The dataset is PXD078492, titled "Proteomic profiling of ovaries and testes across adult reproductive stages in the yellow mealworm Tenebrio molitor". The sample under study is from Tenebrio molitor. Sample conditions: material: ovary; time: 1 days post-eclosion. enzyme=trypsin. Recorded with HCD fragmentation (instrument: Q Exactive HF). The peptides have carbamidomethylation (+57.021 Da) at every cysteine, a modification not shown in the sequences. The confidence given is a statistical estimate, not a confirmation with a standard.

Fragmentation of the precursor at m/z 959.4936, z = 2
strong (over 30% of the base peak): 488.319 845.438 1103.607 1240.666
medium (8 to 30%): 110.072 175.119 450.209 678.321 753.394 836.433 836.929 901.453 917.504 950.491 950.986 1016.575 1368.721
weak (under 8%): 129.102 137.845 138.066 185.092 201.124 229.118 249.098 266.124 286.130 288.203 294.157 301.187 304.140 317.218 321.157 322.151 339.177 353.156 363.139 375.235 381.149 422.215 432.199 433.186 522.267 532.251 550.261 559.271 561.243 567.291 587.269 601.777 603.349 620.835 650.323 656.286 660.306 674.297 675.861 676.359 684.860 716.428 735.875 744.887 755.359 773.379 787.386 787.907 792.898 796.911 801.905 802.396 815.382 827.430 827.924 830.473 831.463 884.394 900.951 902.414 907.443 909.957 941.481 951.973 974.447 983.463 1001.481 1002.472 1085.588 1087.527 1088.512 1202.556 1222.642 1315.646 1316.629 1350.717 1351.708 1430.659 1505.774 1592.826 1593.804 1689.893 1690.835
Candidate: VEPSHQHSVSNIDLSLR, almost certain, 99%
Modifications: none
Elemental formula: C81H132N26O28
Precursor error: +1.2 ppm
Matched intensity: 86%
Bond coverage: 16 of 16
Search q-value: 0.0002
Precursor neutral mass: 1916.973 Da
Stretches of unproven order: none
Ion assignments: y1 (175.119) | y2 (288.203) | y3 (375.235) | y4 (488.319) | y5 (603.349) | y6 (716.428) | y7 (830.473) | y8 (917.504) | y9 (1016.575) | y10 (1103.607) | y11 (1240.666) | y11^2 (620.835) | y12 (1368.721) | y12^2 (684.860) | y13 (1505.774) | y13^2 (753.394) | y14 (1592.826) | y14^2 (796.911) | y15^2 (845.438) | y16^2 (909.957) | b2 (229.118) | b5 (550.261) | b6 (678.321) | b7 (815.382) | b8 (902.414) | b9 (1001.481) | b10 (1088.512) | b11 (1202.556) | b11^2 (601.777) | b12 (1315.646) | b13 (1430.659) | y10-H2O (1085.588) | y11-H2O (1222.642) | y12-H2O (1350.717) | y12-NH3 (1351.708) | y12-H2O^2 (675.861) | y12-NH3^2 (676.359) | y13-NH3^2 (744.887) | y14-H2O^2 (787.907) | y15-H2O^2 (836.433) | y15-NH3^2 (836.929) | y16-H2O^2 (900.951) | y16-NH3^2 (901.453) | b5-H2O (532.251) | b6-H2O (660.306) | b8-H2O (884.394) | b9-H2O (983.463) | a2 (201.124) | a5 (522.267) | a6 (650.323) | a7 (787.386) | precursor-H2O^2 (950.491) | precursor-NH3^2 (950.986) | internal PS (185.092) | internal HQ (266.124) | internal PSH-H2O (304.140) | internal PSH (322.151) | internal SHQ (353.156) | internal PSHQ (450.209) | internal PSHQH (587.269) | internal PSHQHS (674.297) | imm. H (110.072)